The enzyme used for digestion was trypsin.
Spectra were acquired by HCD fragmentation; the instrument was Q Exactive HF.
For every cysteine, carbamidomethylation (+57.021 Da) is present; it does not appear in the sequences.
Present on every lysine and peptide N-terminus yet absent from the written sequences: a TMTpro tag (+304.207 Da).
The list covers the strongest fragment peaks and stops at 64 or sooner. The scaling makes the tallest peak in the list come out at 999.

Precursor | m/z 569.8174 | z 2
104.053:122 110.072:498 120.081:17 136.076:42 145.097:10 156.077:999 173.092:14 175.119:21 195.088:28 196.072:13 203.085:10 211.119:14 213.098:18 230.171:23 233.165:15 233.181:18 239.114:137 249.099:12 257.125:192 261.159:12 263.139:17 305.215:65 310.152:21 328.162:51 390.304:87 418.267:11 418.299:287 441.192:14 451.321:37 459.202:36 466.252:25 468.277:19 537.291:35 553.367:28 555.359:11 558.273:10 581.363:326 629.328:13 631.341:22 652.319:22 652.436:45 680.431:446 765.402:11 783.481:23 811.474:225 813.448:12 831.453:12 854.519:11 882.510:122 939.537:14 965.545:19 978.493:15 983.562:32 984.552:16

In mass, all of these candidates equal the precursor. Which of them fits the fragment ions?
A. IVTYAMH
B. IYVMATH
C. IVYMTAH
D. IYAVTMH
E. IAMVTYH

Final answer: B, IYVMATH. Matching the b and y ions to the spectrum gives 3 for A, 11 for B, 7 for C, 5 for D and 3 for E.

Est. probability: 99%
Marked peaks: y1 (156.077), imm H (110.072), b3 (680.431), b2 (581.363), b1 (418.299), b4 (811.474), y2 (257.125), y2-H2O (239.114), imm M (104.053), b5 (882.510), a1 (390.304), cleaved tag (305.215), y3 (328.162), a3 (652.436), imm Y (136.076), y4 (459.202), b6 (983.562), a2 (553.367), a4 (783.481), y3-H2O (310.152), b6-H2O (965.545), int. YV (263.139), int. AT (173.092), y4-H2O (441.192), a5 (854.519), y5 (558.273), int. MA (203.085), int. AT-CO (145.097)